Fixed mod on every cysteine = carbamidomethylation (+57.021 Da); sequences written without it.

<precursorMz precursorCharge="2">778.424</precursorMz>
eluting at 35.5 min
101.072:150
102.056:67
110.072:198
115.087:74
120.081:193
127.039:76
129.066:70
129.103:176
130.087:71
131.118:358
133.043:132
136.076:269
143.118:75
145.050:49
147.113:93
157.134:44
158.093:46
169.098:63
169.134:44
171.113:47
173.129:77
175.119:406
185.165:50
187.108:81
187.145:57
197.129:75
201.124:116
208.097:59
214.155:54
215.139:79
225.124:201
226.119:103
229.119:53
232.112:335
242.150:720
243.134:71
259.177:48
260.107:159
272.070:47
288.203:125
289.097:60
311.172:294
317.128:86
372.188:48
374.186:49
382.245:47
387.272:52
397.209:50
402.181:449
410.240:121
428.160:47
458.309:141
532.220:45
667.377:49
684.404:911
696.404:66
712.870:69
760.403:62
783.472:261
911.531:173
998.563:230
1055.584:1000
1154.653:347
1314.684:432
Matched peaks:
101.072,imm Q
102.056,imm E
133.043,imm C(cam)
143.118,int. AV-CO
158.093,y1-NH3
169.134,int. VP-CO
171.113,int. AV
175.119,y1
197.129,int. VP
214.155,a2
225.124,b2-NH3
232.112,int. CV-CO
242.150,b2
260.107,int. CV
288.203,y2
289.097,int. QC
317.128,int. CVG
372.188,int. VGSQ
374.186,a3
387.272,y3
397.209,int. VPEA
402.181,b3
458.309,y4
667.377,y6-NH3
684.404,y6
712.870,y13-H2O(2+)
783.472,y7
911.531,y8
998.563,y9
1055.584,y10
1154.653,y11
1314.684,y12
Interpretation: LQCVGSQVPEAVLR
Est. probability: 0.99
Close rivals: none close
PTMs: only the fixed ones
Monoisotopic mass: 1554.8188 Da
Cleavages seen: 11 of 13
Precursor neutral mass: 1554.833 Da
Order not shown by the fragments: L1-Q2, P9-E10

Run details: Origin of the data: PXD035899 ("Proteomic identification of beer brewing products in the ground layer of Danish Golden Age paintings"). Sample conditions: material: painting ground layer (canvas). Protein digestion was performed with trypsin. Instrument and fragmentation method: Q Exactive HF, HCD.